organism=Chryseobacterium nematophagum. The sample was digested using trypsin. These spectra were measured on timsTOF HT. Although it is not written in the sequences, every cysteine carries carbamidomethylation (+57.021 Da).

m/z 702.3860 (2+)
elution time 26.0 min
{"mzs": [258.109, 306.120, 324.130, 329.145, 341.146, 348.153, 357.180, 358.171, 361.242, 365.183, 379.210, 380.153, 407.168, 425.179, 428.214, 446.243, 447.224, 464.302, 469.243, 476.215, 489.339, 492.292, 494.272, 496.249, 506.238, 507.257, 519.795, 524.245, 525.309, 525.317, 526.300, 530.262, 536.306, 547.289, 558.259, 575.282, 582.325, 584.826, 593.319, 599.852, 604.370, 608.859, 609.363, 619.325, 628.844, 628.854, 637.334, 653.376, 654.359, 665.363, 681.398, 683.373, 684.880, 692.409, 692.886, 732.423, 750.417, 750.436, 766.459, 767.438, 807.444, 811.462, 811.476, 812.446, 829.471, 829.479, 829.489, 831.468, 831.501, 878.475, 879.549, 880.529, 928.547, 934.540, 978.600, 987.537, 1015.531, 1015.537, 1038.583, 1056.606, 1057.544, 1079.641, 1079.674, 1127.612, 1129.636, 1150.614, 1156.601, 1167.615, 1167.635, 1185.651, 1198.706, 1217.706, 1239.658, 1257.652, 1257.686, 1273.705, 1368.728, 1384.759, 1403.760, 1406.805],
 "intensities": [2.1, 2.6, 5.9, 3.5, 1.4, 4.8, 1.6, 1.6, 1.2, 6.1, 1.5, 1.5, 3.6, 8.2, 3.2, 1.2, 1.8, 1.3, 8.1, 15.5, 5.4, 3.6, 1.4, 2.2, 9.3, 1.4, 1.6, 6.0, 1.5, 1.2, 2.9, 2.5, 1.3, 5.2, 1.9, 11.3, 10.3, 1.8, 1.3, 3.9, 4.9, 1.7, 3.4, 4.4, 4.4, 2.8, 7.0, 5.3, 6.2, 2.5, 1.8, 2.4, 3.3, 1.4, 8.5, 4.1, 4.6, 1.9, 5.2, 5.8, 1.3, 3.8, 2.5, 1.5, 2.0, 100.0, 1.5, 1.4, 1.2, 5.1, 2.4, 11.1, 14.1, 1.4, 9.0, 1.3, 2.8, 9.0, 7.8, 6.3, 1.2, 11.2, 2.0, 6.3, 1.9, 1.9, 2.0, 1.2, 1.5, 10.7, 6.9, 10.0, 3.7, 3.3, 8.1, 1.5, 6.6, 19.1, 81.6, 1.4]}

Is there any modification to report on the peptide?
No, none to report.

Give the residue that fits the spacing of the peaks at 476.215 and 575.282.
Gap 99.067: valine (V), residue mass 99.068.

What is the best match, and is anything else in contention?
FAEQVPQDKITK
Confidence in the match: 99%

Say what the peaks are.
| m/z | ion |
|---|---|
| 829.479 | y7 |
| 1403.760 | prec |
| 476.215 | b4 |
| 928.547 | y8 |
| 575.282 | b5 |
| 1185.651 | y10 |
| 582.325 | int PQDKI |
| 469.243 | int PQDK |
| 1038.583 | y9-H2O |
| 1056.606 | y9 |
| 489.339 | y4 |
| 547.289 | a5 |
| 604.370 | y5 |
| 348.153 | b3 |
| 628.844 | y11++ |
| 732.423 | y6 |
| 811.462 | y7-H2O |
| 329.145 | int AEQ |
| 1257.652 | b11 |
| 428.214 | int AEQV |
| 683.373 | int PQDKIT |
| 1156.601 | b10 |
| 558.259 | b5-NH3 |
| 357.180 | int EQV |
| 519.795 | y9-H2O++ |
| 812.446 | y7-NH3 |
| 1167.635 | y10-H2O |
| 341.146 | int PQD |
| 593.319 | y10++ |
| 361.242 | y3 |

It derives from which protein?
Trigger factor (D1631_06480, A0A3M7LB21), residues 149 to 160.

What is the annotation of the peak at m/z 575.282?
The peak at m/z 575.282 comes from b5, that is, the first 5 residues (FAEQV), charge 1+.

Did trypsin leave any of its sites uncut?
Missed sites: 1, after K9.

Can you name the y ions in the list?
y3, y4, y5, y6, y7, y8, y9, y10 and y11.